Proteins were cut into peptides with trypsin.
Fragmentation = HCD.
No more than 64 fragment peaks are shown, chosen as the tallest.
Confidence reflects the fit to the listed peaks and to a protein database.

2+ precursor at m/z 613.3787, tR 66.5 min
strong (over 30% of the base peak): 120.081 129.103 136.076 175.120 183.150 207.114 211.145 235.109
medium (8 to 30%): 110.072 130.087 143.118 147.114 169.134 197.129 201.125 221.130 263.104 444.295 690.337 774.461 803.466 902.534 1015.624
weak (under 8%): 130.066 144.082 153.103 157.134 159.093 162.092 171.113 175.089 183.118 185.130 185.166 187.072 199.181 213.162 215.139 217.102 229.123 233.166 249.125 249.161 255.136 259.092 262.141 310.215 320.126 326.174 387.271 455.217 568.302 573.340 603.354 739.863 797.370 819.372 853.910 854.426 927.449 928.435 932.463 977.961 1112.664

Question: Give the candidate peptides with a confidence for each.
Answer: IPIVSITDLVR (confidence 99%)

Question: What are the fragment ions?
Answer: y1 175.120, a2 183.150, b2 211.145, PIV internal 310.215, y3 387.271, y5 603.354, y7 803.466, y8 902.534, y9 1015.624, y10 1112.664